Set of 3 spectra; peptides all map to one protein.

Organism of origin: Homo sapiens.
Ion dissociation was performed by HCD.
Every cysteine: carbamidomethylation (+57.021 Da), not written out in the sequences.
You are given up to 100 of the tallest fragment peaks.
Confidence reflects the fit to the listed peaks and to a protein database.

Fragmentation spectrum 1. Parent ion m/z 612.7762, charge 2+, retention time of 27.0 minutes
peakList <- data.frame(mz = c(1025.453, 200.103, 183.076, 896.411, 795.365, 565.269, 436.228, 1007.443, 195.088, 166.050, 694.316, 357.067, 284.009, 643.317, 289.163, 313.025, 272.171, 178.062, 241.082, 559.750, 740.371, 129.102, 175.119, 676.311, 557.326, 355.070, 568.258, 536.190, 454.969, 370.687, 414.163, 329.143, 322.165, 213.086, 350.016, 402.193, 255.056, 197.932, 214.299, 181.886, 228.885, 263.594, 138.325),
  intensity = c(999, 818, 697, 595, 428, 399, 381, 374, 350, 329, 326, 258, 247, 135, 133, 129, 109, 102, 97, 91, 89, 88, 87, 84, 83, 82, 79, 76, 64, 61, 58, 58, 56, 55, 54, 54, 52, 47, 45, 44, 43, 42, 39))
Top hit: AQETTEEFNR
Posterior probability: 0.99
Matched peaks: 1025.453 (y8); 200.103 (b2); 183.076 (b2-NH3); 896.411 (y7); 795.365 (y6); 565.269 (y4); 436.228 (y3); 1007.443 (y8-H2O); 694.316 (y5); 289.163 (y2); 175.119 (y1); 676.311 (y5-H2O); 568.258 (y9-H2O^2); 329.143 (b3)

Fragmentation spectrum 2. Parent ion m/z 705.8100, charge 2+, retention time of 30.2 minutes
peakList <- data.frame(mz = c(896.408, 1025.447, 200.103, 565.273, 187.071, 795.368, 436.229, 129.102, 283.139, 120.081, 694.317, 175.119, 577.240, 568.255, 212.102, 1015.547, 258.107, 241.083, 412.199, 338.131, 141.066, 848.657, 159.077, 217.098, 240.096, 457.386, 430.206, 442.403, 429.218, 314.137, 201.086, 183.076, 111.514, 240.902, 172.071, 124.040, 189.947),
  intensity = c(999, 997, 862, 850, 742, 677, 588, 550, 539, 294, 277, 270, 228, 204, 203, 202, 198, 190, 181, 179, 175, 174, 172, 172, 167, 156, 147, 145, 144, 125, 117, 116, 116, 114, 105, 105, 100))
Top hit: GEAQETTEEFNR
Posterior probability: 0.99
Matched peaks: 896.408 (y7); 1025.447 (y8); 200.103 (internal AQ); 565.273 (y4); 187.071 (b2); 795.368 (y6); 436.229 (y3); 120.081 (imm F); 694.317 (y5); 175.119 (y1); 568.255 (y9-H2O^2); 258.107 (b3); 159.077 (a2); 240.096 (b3-H2O); 201.086 (internal EA); 183.076 (internal EA-H2O)

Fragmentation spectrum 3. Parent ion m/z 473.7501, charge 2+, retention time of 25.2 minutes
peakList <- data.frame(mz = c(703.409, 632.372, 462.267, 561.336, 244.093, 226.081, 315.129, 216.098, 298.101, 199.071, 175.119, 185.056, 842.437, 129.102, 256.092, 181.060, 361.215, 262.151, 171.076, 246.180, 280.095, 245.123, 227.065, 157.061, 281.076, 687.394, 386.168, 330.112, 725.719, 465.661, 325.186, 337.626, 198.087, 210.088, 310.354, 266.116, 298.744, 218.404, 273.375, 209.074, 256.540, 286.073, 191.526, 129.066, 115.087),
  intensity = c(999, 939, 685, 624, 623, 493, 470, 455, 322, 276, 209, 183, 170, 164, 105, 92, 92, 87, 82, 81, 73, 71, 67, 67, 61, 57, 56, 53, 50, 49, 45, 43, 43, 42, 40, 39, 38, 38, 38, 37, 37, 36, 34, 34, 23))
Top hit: NEAAVTVSR
Posterior probability: 0.99
Matched peaks: 703.409 (y7); 632.372 (y6); 462.267 (y4); 561.336 (y5); 244.093 (b2); 226.081 (b2-H2O); 315.129 (b3); 216.098 (a2); 298.101 (b3-NH3); 175.119 (y1); 361.215 (y3); 262.151 (y2); 245.123 (y2-NH3); 227.065 (b2-NH3); 386.168 (b4)

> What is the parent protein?
Cyclin-D1-binding protein 1 (CCNDBP1, O95273).

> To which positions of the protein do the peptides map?
GEAQETTEEFNR (38-49), AQETTEEFNR (40-49), NEAAVTVSR (57-65).

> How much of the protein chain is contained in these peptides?
6% (21 of 360 residues).